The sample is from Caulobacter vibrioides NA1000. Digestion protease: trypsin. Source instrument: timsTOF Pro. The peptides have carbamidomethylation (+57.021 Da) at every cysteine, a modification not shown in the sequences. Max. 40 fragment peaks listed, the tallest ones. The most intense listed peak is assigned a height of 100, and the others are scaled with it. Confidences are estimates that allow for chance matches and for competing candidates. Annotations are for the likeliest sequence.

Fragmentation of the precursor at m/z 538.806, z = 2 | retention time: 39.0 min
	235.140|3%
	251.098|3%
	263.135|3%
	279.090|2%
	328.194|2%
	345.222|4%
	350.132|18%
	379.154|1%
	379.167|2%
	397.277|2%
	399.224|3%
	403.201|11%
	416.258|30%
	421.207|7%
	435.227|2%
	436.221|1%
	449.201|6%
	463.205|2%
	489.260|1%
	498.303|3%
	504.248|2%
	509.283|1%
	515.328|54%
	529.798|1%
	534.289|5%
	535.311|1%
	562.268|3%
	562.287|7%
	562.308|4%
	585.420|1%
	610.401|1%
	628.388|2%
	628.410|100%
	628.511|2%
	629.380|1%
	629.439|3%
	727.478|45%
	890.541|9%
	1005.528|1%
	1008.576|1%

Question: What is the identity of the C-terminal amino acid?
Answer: It is arginine (R).

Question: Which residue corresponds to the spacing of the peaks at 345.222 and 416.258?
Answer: gap=71.036; residue=alanine (A); residue mass=71.037

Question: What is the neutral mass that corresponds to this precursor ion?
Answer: In daltons, 1075.597, from (m/z − 1.00728) × 2.

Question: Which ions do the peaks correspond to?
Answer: 628.410 = y6; 515.328 = y5; 727.478 = y7; 416.258 = y4; 350.132 = b3; 890.541 = y8; 562.287 = b5; 421.207 = a4; 449.201 = b4; 534.289 = a5; 345.222 = y3; 235.140 = internal YV-28; 498.303 = y5-17; 263.135 = internal YV; 328.194 = y3-17; 397.277 = internal LVAI; 529.798 = precursor-18(2+)

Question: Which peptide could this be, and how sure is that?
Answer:
- ADYVLVAIGR [0.99]

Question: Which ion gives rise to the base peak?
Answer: The peak at m/z 628.410 comes from y6, that is, the last 6 residues (LVAIGR), charge 1+.